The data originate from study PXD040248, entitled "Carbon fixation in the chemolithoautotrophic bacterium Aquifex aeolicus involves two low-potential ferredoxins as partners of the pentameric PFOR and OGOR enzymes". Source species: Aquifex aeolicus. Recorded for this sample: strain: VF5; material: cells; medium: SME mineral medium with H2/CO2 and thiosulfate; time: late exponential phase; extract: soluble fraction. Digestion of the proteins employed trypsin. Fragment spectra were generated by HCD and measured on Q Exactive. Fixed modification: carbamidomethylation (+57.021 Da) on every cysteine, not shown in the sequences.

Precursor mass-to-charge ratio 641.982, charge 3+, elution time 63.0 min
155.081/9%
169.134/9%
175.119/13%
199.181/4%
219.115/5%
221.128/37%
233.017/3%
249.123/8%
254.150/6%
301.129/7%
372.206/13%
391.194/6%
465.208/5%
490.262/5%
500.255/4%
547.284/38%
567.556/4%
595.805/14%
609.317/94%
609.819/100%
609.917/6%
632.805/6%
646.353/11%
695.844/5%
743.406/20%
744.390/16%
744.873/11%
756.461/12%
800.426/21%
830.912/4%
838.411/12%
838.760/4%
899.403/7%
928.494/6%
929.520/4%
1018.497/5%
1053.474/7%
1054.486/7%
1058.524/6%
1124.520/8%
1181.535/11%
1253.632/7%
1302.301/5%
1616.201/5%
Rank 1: TFSTPHGGGGPGAGPVGVSER, high
Modifications: none | Chemical formula: C82H126N26O28 | Monoisotopic mass: 1922.9235 Da | Bonds covered: 13 of 20 | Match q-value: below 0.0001 | Protein match: Probable glycine dehydrogenase (decarboxylating) subunit 2 (gcvPB, O67740) | Taxon: Aquifex aeolicus | Observed mass: 1922.924 Da | Order not shown by the fragments: T1-F2, S3-P5, S19-E20
Fragment assignments:
mz,ion
175.119,y1
221.128,a2
249.123,b2
254.150,int. GPV
372.206,y7 2+
391.194,y3
490.262,y4
547.284,y5
646.353,y6
695.844,y16 2+
743.406,y7
800.426,y8
838.411,y19 2+
899.403,b10
928.494,y10
1053.474,b12
1054.486,b12 iso1
1124.520,b13
1181.535,b14
1253.632,y15